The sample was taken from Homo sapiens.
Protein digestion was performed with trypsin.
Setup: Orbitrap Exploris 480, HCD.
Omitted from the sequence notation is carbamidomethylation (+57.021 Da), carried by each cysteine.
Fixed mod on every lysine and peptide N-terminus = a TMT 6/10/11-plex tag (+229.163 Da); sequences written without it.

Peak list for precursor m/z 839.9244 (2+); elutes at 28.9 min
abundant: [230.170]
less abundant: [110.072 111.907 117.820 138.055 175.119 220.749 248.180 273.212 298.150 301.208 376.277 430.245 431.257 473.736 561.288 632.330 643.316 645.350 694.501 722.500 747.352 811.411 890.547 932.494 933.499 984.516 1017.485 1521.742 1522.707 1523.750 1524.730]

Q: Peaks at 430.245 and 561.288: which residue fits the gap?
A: The residue mass of methionine (M) is 131.040, which matches the gap of 131.043.

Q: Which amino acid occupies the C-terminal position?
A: Arginine, R.

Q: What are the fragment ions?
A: 175.119 y1; 932.494 y8; 301.208 b1; 430.245 b2; 561.288 b3; 632.330 b4; 747.352 b5; 273.212 a1; 230.170 cleaved tag

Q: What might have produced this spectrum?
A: AEMADQASAWLTR
How sure: confident

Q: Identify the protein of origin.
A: Complement C4-A (C4A, P0C0L4), residues 1279 to 1291.

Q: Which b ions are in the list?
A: b1, b2, b3, b4 and b5.

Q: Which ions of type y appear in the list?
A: y1 and y8.

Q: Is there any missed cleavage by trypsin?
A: No missed cleavages.